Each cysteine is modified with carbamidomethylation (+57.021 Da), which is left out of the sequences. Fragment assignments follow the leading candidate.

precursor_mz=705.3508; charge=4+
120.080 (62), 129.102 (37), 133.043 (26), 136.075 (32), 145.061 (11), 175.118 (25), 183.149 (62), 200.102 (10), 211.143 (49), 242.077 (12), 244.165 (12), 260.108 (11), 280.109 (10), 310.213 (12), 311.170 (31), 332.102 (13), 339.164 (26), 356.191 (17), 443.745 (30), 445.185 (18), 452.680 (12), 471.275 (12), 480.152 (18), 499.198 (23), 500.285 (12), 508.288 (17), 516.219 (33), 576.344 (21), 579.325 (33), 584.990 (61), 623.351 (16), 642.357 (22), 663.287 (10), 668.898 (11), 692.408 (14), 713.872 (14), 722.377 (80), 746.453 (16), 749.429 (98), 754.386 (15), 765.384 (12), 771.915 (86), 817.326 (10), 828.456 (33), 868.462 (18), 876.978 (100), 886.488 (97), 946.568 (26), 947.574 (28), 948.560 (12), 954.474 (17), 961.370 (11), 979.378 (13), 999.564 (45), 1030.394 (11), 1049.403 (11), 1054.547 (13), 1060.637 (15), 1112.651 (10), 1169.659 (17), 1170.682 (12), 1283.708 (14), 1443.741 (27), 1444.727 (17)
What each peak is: 876.98 y16(2+), 749.43 y7, 886.49 y8, 771.92 y14(2+), 722.38 y13(2+), 120.08 imm. F, 183.15 internal PL-28, 584.99 y16(3+), 211.14 internal PL, 999.56 y9, 579.33 y5, 516.22 b5, 828.46 y15(2+), 443.75 y8(2+), 1443.74 y13, 339.16 b4-17, 133.04 imm. C(cam), 175.12 y1, 499.20 b5-17, 642.36 y12(2+), 576.34 y11-18(2+), 445.19 internal CNGL, 480.15 internal CFGD, 868.46 y8-18, 508.29 y4, 1169.66 y11, 356.19 b4, 1283.71 y12, 692.41 y6, 713.87 y13-17(2+), 979.38 b10, 332.10 internal CNG, 310.21 internal PLV, 500.29 y9(2+), 1049.40 b11-17, 145.06 internal SG, 961.37 b10-18, 817.33 b8-18, 663.29 b6, 200.10 b2, 1112.65 y10
Rank 1: QAGVCFGDSGSPLVCNGLIHGIASFVR, confident, 99%
Molecular formula: C122H192N36O37S2; Calculated monoisotopic mass: 2817.3691 Da; Intensity explained: 77%; Bond coverage: 19 of 26; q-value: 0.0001; Protein: Neutrophil elastase (ELANE, P08246); Position in protein: 194-220; Protein's organism: Homo sapiens; Precursor neutral mass: 2817.374 Da; Order taken from the database: Q1-A2, G3-V4, G7-G10, S24-V26

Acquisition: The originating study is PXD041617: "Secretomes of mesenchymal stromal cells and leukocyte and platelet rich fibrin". The sample was prepared from Homo sapiens. The proteins underwent trypsin digestion. The measurements used LTQ Orbitrap Elite as the mass spectrometer and HCD for fragmentation.